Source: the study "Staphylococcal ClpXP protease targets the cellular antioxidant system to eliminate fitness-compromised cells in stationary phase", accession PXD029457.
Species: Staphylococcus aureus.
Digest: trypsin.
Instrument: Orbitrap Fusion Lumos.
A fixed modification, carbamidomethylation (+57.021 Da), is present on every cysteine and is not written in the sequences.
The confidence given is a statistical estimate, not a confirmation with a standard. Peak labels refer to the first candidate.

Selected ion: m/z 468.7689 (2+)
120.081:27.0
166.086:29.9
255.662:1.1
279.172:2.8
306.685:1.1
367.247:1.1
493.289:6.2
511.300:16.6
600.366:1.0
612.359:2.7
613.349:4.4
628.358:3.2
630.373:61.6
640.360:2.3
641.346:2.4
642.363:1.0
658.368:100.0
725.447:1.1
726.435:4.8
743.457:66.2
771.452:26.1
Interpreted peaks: [(658.368, "b6"), (743.457, "a7"), (630.373, "a6"), (166.086, "y1"), (120.081, "Imm-F"), (771.452, "b7"), (511.300, "b5"), (493.289, "b5-H2O"), (279.172, "y2"), (641.346, "b6-NH3"), (640.360, "b6-H2O"), (367.247, "b3")]
Best match: RPIGSFIF
Confidence in the match: 50%
Next best: RPIGSFLF (prob. 50%)
The sequence fits with Ile and with Leu.
Precursor neutral mass: 935.523 Da